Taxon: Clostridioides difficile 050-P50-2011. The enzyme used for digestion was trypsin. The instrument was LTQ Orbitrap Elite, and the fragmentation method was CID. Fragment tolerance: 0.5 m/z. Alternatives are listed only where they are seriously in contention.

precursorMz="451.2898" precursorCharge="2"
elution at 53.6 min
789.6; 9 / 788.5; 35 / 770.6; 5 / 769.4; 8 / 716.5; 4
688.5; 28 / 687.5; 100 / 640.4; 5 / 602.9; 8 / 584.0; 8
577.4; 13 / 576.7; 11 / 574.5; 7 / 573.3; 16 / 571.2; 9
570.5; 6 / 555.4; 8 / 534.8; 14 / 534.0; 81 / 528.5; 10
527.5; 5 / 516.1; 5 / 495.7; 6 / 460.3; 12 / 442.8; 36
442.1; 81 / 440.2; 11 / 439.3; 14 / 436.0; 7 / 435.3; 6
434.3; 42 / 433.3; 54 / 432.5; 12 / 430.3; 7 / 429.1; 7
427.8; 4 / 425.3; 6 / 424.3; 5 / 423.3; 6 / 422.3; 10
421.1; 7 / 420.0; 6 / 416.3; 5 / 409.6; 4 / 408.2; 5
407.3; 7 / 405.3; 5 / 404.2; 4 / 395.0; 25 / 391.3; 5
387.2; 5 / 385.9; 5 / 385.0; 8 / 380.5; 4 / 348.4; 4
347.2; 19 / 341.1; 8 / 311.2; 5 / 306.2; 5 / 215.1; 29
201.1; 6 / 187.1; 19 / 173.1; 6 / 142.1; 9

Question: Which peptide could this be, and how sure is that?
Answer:
  ITNLLSLK, 98%

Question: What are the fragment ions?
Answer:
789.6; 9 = y7 isotope / 788.5; 35 = y7 / 770.6; 5 = n/a / 769.4; 8 = n/a / 716.5; 4 = n/a
688.5; 28 = y6 isotope / 687.5; 100 = y6 / 640.4; 5 = n/a / 602.9; 8 = n/a / 584.0; 8 = n/a
577.4; 13 = n/a / 576.7; 11 = n/a / 574.5; 7 = y5 isotope / 573.3; 16 = y5 / 571.2; 9 = n/a
570.5; 6 = n/a / 555.4; 8 = b5 or y5-18 / 534.8; 14 = n/a / 534.0; 81 = n/a / 528.5; 10 = n/a
527.5; 5 = n/a / 516.1; 5 = n/a / 495.7; 6 = n/a / 460.3; 12 = y4 / 442.8; 36 = n/a
442.1; 81 = parent-18^2 / 440.2; 11 = n/a / 439.3; 14 = n/a / 436.0; 7 = n/a / 435.3; 6 = n/a
434.3; 42 = n/a / 433.3; 54 = n/a / 432.5; 12 = n/a / 430.3; 7 = n/a / 429.1; 7 = n/a
427.8; 4 = n/a / 425.3; 6 = b4-17 / 424.3; 5 = n/a / 423.3; 6 = n/a / 422.3; 10 = n/a
421.1; 7 = n/a / 420.0; 6 = n/a / 416.3; 5 = n/a / 409.6; 4 = n/a / 408.2; 5 = n/a
407.3; 7 = n/a / 405.3; 5 = n/a / 404.2; 4 = n/a / 395.0; 25 = n/a / 391.3; 5 = n/a
387.2; 5 = n/a / 385.9; 5 = n/a / 385.0; 8 = n/a / 380.5; 4 = n/a / 348.4; 4 = n/a
347.2; 19 = y3 / 341.1; 8 = n/a / 311.2; 5 = b3-18 / 306.2; 5 = n/a / 215.1; 29 = b2
201.1; 6 = n/a / 187.1; 19 = a2 / 173.1; 6 = n/a / 142.1; 9 = n/a

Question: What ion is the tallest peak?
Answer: m/z 687.5 is due to y6, that is, the last 6 residues (NLLSLK), charge 1+.

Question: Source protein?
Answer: DUF4132 domain-containing protein (KRQ00_003468, A0A9P3WVS3), residues 536 to 543 (other genes whose proteins hold it: 6).